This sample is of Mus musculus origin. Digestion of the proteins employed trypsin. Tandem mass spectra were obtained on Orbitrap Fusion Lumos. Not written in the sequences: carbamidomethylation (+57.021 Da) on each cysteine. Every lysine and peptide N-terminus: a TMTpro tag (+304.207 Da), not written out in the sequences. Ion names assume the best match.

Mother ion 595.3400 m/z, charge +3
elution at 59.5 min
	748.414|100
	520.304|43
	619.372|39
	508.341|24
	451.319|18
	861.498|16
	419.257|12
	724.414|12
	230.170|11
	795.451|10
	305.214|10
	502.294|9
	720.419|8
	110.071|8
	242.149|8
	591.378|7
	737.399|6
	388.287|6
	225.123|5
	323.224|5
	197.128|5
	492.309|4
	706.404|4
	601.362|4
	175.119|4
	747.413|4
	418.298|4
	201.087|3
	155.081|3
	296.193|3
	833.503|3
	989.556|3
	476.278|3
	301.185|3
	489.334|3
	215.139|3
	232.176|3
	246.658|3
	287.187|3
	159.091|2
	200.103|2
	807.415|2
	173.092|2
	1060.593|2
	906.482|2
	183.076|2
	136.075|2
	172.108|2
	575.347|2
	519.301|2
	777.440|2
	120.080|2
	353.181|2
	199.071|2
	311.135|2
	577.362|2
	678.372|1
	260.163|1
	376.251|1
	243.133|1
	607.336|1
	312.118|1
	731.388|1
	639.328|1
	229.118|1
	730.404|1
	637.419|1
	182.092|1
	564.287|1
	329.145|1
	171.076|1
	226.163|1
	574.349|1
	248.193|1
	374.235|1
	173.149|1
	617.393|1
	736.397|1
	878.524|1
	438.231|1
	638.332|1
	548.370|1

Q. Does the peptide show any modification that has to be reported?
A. No, none.

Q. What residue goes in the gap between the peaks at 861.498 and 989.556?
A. Difference 128.058, in line with glutamine (Q) (residue mass 128.059).

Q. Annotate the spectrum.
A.
172.108	int(QA-CO)
173.092	int(AE-CO)
183.076	int(AE-H2O)
200.103	int(QA)
201.087	int(AE)
215.139	int(EL-CO)
225.123	int(EL-H2O)
226.163	y1++
229.118	int(VE)
242.149	int(LQ)
243.133	int(EL)
305.214	cleaved tag
311.135	int(QAE-H2O)
329.145	int(QAE)
419.257	b1
451.319	y1
492.309	a2
502.294	b2-H2O
508.341	y2
520.304	b2
577.362	y3-H2O
591.378	a3
601.362	b3-H2O
619.372	b3
706.404	y4-H2O
720.419	a4
724.414	y4
730.404	b4-H2O
731.388	b4-NH3
748.414	b4
777.440	y5-H2O
795.451	y5
833.503	a5
861.498	b5
906.482	y6-NH3
989.556	b6
1060.593	b7

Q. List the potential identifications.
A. {"NTVELQAESGK": "high, 99%"}

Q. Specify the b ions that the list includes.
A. b1, b2, b3, b4, b5, b6 and b7.